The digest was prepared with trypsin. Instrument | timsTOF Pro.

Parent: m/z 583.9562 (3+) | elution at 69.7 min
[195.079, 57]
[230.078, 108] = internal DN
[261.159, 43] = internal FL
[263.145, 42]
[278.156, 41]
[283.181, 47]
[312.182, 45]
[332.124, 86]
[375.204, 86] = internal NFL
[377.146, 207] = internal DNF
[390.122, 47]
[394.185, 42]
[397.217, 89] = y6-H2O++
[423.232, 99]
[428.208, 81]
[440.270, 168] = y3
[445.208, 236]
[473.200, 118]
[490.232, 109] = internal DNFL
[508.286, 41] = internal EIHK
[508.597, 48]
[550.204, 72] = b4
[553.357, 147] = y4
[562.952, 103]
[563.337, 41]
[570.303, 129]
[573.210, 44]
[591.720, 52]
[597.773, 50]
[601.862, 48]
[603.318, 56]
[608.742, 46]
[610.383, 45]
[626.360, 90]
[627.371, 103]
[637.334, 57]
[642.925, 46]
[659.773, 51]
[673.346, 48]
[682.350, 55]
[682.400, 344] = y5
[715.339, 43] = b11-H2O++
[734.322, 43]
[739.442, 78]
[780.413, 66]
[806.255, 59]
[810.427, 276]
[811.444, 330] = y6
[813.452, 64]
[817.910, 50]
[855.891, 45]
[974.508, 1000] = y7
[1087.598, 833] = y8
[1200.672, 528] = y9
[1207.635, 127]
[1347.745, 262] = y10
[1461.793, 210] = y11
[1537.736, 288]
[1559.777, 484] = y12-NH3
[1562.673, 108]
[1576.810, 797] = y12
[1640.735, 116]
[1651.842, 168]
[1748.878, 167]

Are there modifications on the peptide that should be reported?
Yes. Reportable: acetylation on the N-terminus.

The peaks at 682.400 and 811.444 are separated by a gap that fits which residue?
The two peaks differ by 129.044; this matches glutamate (E), residue mass 129.043.

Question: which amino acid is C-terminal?
The residue is arginine (R).

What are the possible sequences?
(+42.01)-MDNFLIYEEIHKR
Reliability: fairly high, 90%
Next best: -

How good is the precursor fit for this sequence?
Error in ppm: -5.0 (calculated m/z 583.9591).

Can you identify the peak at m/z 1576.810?
Ion: y12. m/z: 1576.810. Corresponds to the last 12 residues (DNFLIYEEIHKR), charge 1+.